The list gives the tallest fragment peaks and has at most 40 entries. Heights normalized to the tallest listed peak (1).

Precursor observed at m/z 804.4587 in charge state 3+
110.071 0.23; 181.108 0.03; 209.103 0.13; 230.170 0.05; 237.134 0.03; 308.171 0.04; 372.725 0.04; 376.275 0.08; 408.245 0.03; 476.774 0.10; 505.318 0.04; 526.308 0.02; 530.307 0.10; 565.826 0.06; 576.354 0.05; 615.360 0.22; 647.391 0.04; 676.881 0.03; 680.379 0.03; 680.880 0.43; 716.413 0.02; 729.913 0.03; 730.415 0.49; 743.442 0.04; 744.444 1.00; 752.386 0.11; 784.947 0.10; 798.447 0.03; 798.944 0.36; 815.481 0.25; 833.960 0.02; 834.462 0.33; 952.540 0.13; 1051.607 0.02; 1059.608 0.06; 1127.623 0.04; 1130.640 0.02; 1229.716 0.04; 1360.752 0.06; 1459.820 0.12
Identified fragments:
y1+: 376.275
y2+: 505.318
y3+: 576.354
y4+: 647.391
y5+: 744.444
y5++: 372.725
y6+: 815.481
y6++: 408.245
y7+: 952.540
y7++: 476.774
y8+: 1051.607
y8++: 526.308
y11++: 676.881
b5+: 1059.608
b5++: 530.307
b6+: 1130.640
b6++: 565.826
b7+: 1229.716
b7++: 615.360
b8+: 1360.752
b8++: 680.880
b9+: 1459.820
b9++: 730.415
b10++: 798.944
b11++: 834.462
precursor-H2O+++: 798.447
int HA-CO: 181.108
int HA: 209.103
int VH: 237.134
int VHA: 308.171
imm(H): 110.071
cleaved tag: 230.170
Call: (tmt)-EK(tmt)EVDAVMVHAPAAEK(tmt)
How sure: 99%
PTMs: a TMT 6/10/11-plex tag on the N-terminus, a TMT 6/10/11-plex tag on K2 and a TMT 6/10/11-plex tag on K16
Matched intensity: 93%
Bond coverage: 11 of 15
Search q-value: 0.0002
Source protein: ABC transporter substrate-binding protein (DQK91_15525, A0A6P1ZGX9)
Location: 78-93
Species: Oceanidesulfovibrio marinus
Observed mass: 2410.354 Da

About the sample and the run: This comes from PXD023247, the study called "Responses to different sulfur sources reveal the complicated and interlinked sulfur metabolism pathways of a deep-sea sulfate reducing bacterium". Species of origin: Oceanidesulfovibrio marinus. Conditions of this sample: run type: fraction series; strain: CS1; material: cells. Protease: trypsin. Mass spectrometer: Q Exactive Plus. Fragmentation method: HCD.